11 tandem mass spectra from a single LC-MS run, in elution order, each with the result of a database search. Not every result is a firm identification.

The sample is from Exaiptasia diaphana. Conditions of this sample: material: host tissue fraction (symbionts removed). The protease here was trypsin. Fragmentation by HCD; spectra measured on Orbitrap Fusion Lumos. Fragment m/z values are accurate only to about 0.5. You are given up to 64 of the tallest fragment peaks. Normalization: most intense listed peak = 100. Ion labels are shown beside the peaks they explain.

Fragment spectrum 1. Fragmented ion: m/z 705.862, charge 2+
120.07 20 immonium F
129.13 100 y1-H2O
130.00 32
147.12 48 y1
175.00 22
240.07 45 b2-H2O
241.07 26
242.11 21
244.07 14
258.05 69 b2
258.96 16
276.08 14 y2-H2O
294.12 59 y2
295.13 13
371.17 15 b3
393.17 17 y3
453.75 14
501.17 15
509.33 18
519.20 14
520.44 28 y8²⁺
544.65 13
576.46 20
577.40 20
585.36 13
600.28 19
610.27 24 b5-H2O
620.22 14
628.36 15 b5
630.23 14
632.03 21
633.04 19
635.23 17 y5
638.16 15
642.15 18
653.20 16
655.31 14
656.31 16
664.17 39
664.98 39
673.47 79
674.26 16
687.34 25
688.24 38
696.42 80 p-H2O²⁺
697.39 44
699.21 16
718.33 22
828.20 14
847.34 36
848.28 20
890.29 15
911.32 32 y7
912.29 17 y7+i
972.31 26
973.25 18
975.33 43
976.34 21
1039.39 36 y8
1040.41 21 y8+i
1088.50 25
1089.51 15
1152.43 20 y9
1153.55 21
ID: EQIKEM[Oxidation]NQVFK as its M+1 isotope, secure
Share of listed intensity explained: 40% | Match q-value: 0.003 | Protein: EF-hand domain-containing protein (A0A913YXA9)

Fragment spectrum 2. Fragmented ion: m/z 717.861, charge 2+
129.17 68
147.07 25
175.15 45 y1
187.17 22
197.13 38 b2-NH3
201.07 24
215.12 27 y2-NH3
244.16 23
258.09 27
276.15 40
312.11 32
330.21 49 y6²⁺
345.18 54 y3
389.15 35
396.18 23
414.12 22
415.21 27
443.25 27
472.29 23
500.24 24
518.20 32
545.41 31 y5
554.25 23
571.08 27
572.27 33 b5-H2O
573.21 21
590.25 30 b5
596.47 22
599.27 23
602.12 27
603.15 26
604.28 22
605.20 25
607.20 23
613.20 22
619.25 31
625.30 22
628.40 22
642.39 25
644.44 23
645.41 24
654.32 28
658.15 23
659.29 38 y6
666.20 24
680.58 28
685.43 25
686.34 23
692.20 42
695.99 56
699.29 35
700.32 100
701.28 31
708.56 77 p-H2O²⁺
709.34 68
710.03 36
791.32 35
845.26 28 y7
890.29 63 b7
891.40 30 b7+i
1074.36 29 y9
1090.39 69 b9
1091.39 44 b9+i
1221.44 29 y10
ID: GRFTQE[Carbamidomethyl]NAELGR, probable
Share of listed intensity explained: 33% | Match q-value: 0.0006

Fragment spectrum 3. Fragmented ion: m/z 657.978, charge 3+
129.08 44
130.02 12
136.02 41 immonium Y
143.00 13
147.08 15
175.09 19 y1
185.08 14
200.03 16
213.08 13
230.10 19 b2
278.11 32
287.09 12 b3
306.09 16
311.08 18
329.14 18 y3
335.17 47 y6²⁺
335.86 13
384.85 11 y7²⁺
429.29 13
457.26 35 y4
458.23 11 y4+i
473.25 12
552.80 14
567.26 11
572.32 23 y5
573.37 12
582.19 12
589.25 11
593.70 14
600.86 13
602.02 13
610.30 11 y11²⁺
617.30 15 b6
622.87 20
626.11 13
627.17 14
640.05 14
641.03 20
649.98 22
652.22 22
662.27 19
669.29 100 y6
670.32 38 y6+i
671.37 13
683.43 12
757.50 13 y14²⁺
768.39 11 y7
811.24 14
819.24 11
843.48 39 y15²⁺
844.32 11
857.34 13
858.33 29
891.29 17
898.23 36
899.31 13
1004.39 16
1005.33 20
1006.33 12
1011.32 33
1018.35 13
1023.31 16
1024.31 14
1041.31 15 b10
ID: DNGD[Carbamidomethyl]GTHTVSYVPDKPGR, outside chance; or DNGDGTH[Carbamidomethyl]TVSYVPDKPGR, outside chance

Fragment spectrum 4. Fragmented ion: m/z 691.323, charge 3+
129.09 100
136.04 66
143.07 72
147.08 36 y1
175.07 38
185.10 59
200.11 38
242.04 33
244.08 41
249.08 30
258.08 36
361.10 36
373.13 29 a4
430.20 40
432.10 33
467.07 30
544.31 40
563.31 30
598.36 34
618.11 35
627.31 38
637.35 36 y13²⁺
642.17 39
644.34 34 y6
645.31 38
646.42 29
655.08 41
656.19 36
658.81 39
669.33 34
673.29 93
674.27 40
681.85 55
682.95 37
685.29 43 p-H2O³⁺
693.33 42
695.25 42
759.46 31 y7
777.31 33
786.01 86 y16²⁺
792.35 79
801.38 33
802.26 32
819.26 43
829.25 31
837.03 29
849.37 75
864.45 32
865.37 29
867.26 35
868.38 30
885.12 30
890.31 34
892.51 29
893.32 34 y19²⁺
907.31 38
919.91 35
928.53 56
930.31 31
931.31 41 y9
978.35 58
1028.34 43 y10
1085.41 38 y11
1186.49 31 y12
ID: D[Carbamidomethyl]NGGTPSLSTGPATDHTTGTK, uncertain; or [Carbamidomethyl]-DNGGTPSLSTGPATDHTTGTK, outside chance

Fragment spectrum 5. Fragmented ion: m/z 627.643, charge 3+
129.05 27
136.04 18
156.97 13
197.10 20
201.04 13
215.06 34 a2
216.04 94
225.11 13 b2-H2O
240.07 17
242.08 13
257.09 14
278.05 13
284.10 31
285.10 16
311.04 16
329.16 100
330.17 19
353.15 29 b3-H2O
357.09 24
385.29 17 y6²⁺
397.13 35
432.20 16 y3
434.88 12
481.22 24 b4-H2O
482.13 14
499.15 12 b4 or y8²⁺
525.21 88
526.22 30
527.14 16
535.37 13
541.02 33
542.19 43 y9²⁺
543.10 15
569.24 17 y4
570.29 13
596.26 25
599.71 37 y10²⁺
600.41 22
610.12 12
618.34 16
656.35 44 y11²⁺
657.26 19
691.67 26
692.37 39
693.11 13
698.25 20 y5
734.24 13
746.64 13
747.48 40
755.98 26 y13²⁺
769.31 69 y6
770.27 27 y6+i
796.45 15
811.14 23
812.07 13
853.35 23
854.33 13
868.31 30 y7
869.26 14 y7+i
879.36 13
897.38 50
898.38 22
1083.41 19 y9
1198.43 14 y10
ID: ELQQALDSQVAEHAE[Carbamidomethyl]R, uncertain; or ELQQALDSQVAEH[Carbamidomethyl]AER, outside chance

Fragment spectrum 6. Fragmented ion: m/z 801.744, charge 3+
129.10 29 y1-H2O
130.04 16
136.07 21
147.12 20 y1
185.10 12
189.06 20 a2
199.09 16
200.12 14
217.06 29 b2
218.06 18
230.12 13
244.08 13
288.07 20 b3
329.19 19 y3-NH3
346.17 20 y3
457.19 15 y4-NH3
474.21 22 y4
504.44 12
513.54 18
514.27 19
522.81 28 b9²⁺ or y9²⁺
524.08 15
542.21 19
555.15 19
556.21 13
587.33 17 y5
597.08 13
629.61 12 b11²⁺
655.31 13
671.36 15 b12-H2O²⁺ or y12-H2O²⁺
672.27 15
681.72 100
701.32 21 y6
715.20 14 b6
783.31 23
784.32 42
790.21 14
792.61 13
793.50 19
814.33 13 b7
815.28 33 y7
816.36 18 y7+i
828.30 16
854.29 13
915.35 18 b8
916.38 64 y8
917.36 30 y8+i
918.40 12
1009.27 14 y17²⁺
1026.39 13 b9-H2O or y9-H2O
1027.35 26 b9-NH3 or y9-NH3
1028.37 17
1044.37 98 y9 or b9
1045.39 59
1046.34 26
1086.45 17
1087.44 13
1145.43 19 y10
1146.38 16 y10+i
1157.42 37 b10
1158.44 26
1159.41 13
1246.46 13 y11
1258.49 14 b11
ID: SEAVD[Carbamidomethyl]RVTELTTQTNNLQQAK, favoured

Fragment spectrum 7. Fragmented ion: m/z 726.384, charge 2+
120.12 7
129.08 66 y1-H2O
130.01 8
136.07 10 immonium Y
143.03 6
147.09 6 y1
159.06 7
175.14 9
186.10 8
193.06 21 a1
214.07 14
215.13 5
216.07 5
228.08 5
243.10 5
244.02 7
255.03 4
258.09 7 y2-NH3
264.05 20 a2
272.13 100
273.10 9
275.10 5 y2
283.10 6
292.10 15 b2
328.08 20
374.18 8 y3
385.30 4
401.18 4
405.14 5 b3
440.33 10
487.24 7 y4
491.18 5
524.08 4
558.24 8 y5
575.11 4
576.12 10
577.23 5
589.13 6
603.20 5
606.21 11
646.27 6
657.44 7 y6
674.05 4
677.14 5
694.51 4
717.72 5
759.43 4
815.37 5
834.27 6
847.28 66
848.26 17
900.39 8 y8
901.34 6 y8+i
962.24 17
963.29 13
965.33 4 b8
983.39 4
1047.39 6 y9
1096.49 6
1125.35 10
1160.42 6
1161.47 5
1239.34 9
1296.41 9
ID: [Carbamidomethyl]-YALM[Oxidation]NEVAIVQK, favoured

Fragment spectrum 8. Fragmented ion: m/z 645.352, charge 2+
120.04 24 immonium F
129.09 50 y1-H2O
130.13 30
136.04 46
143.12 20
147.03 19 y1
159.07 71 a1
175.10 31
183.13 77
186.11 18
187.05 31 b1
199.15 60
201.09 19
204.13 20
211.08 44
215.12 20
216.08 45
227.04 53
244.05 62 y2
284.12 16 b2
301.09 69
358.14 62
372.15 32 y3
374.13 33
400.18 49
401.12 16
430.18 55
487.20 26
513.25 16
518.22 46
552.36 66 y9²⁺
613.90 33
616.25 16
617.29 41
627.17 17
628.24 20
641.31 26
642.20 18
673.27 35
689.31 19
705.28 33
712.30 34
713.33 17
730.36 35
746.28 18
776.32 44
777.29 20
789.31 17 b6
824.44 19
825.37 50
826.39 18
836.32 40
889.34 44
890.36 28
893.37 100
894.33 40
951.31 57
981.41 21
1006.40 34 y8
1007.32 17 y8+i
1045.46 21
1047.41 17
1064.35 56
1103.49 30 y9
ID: [Carbamidomethyl]-EPKVMFEKPK, uncertain; or E[Carbamidomethyl]PKVMFEKPK, outside chance

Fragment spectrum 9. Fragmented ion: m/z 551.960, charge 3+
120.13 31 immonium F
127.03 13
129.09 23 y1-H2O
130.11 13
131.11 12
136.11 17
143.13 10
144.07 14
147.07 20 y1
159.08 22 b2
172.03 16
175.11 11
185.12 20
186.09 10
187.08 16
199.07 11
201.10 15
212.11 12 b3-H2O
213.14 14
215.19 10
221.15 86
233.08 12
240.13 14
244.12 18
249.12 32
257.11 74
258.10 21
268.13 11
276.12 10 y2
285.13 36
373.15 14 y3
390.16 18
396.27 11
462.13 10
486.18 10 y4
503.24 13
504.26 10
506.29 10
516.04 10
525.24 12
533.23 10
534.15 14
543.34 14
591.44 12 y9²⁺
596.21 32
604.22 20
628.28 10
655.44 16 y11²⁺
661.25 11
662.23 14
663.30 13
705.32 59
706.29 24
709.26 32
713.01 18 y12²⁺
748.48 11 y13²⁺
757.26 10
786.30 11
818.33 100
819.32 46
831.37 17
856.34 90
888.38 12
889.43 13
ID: GTADGAFLIQH[Carbamidomethyl]LPEK, favoured

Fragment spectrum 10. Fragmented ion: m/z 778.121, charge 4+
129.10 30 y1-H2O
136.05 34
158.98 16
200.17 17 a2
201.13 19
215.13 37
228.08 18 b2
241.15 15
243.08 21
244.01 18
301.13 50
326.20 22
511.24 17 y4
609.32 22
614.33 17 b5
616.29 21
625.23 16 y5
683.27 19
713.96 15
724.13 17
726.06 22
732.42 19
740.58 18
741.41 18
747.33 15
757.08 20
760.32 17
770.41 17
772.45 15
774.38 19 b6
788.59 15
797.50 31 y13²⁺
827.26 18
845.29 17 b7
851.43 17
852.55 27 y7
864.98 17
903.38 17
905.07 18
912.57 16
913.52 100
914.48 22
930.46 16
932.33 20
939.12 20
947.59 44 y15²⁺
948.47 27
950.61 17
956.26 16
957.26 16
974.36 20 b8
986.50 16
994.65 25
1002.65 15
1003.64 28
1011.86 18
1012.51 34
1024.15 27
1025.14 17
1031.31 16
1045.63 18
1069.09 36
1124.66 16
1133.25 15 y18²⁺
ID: QVEEQC[Carbamidomethyl]AELED[Carbamidomethyl]QLQEEQNKVNHLNK, uncertain; or QVEEQC[Carbamidomethyl]AELE[Carbamidomethyl]DQLQEEQNKVNHLNK, outside chance

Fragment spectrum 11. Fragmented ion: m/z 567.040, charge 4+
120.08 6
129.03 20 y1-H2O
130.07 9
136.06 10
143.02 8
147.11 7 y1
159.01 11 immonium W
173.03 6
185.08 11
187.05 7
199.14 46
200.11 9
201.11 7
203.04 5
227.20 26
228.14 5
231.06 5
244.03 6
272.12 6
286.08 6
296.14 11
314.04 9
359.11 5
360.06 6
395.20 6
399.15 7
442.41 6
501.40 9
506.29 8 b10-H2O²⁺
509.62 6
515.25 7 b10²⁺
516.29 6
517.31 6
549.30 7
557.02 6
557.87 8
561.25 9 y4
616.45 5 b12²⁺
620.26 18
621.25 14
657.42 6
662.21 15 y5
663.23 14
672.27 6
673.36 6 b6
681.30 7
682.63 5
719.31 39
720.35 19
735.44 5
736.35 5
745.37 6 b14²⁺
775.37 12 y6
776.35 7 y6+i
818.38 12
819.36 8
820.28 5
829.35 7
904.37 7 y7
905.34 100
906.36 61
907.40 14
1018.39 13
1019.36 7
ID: KVDSDKDGAITTEELTEWVK as its M+1 isotope, probable
Share of listed intensity explained: 16% | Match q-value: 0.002 | Protein: Reticulocalbin-3 (A0A913Y6S9)